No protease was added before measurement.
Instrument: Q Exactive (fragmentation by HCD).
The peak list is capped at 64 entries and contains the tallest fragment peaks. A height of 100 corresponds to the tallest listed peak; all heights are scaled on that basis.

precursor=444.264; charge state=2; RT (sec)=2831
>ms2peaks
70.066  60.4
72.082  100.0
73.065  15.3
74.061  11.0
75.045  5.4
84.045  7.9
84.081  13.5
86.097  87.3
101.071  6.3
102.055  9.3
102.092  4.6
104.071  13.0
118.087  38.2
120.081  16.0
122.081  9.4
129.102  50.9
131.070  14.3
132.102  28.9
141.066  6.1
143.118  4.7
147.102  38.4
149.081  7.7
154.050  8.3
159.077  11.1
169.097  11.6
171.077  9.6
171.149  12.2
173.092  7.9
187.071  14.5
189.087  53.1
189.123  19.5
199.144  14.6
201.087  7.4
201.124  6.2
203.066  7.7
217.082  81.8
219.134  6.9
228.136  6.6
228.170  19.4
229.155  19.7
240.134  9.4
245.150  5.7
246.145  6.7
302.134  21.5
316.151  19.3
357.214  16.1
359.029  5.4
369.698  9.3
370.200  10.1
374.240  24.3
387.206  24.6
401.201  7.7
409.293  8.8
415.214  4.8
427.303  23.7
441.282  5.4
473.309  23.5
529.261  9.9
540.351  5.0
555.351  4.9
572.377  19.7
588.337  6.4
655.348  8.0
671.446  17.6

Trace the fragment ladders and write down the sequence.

With m/z 444.264 and charge 2+, the precursor has a neutral mass of 886.513 Da.

y series, read from the C-terminus, starting from water plus a proton (19.018):
y1 132.102: +113.084 = L/I
y2 246.145: +114.043 = N
y3 374.240: +128.095 = K
y4 473.309: +99.069 = V
y5 572.377: +99.068 = V
y6 671.446: +99.069 = V
Interval from the last y ion to the full peptide (MH+): 216.07 = possibly C + L/I, or D + T, or E + S (order not shown)

We read the b series from the N-terminus, starting from a proton (1.007):
b2 217.082: +216.075 = possibly C + L/I, or D + T, or E + S (order not shown)
b3 316.151: +99.069 = V
b4 415.214: +99.063 = V

Combined: {216.075}VVVKNL. These steps give only the mass of each gap. Read L as L or I.

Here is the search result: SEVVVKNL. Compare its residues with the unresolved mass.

216.075 = SE (calculated 216.075)
The whole peptide comes to 886.512 Da, against 886.513 measured.

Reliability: 99%
Fragment matches:
| m/z | ion |
|---|---|
| 72.082 | imm. V |
| 84.045 | imm. E-18 |
| 84.081 | imm. K-17 |
| 86.097 | imm. L/I |
| 102.055 | imm. E |
| 132.102 | y1 |
| 171.149 | internal VV-28 |
| 189.087 | a2 |
| 199.144 | internal VV |
| 217.082 | b2 |
| 228.136 | y2-18 |
| 228.170 | internal VK |
| 246.145 | y2 |
| 316.151 | b3 |
| 357.214 | y3-17 |
| 370.200 | b7-17^2 |
| 374.240 | y3 |
| 415.214 | b4 |
| 441.282 | internal VVKN |
| 473.309 | y4 |
| 555.351 | y5-17 |
| 572.377 | y5 |
| 671.446 | y6 |